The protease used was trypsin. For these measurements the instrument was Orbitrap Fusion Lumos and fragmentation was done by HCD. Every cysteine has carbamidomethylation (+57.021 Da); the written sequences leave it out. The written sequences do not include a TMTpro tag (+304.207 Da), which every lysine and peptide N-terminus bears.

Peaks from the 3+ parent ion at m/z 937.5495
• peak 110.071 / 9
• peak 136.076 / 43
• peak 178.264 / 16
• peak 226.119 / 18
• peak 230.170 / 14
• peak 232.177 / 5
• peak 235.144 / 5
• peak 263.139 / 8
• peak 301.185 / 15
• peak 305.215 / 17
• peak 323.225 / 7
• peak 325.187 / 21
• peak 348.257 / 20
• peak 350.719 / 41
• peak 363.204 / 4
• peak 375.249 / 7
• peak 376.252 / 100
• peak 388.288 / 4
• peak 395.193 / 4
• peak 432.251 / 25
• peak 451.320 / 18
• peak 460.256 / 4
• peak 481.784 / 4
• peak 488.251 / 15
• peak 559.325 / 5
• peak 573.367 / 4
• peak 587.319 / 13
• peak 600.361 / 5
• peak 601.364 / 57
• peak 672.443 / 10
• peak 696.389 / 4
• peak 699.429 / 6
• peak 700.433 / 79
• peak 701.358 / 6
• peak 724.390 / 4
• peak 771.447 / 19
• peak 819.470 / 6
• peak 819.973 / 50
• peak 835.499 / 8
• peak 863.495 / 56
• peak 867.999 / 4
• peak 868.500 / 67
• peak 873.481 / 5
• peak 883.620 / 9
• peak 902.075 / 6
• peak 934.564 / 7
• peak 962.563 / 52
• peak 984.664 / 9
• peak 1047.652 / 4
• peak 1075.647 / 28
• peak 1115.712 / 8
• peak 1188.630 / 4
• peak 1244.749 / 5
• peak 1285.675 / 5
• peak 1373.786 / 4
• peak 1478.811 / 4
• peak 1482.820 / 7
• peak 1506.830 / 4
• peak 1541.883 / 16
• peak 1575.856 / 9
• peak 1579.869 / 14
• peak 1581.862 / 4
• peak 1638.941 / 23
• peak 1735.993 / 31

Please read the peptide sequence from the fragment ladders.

Precursor at m/z 937.5495 and 3+, hence neutral mass 2809.627 Da.

y series, read from the C-terminus, beginning at water plus a proton (19.018):
y1 451.320: +432.302 = K(+304.21)
y2 883.620: +432.300 = K(+304.21)
y3 984.664: +101.044 = T
y4 1115.712: +131.048 = M
y5 1244.749: +129.037 = E
y6 1373.786: +129.037 = E
y8 1541.883: +168.097 = a gap consistent with A + P
y9 1638.941: +97.058 = P
y10 1735.993: +97.052 = P
Gap from the last y ion to MH+: 1074.64 = residues not identified by this step

b-ion ladder, read starting at the N-terminus, from a single proton (1.007):
b1 376.252: +375.245 = A with the terminal +304.21
b3 601.364: +225.112 = a gap consistent with P + Q
b4 700.433: +99.069 = V
b5 863.495: +163.062 = Y
b6 962.563: +99.068 = V
b7 1075.647: +113.084 = L/I

So far the sequence reads A<225.112>VYVLPP<168.097>EEMTKK, with masses in place of the unread parts. I and L are not distinguished.

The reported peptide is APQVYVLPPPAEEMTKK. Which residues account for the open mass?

- PQ: calculated 225.111, observed 225.112
- PA: calculated 168.090, observed 168.097
Total: 2809.623 Da calculated, 2809.627 Da from the precursor.

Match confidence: 99%
Peak labels: 451.320 y1; 883.620 y2; 984.664 y3; 1115.712 y4; 1244.749 y5; 1373.786 y6; 1541.883 y8; 771.447 y8^2; 1638.941 y9; 819.973 y9^2; 1735.993 y10; 868.500 y10^2; 376.252 b1; 601.364 b3; 700.433 b4; 863.495 b5; 962.563 b6; 1075.647 b7; 348.257 a1; 573.367 a3; 835.499 a5; 934.564 a6; 1047.652 a7; 226.119 internal-PQ; 235.144 internal-VY-CO; 263.139 internal-VY; 325.187 internal-PQV; 363.204 internal-PPPA; 395.193 internal-PPAE; 488.251 internal-PQVY; 587.319 internal-PQVYV; 136.076 imm. Y; 305.215 tag ion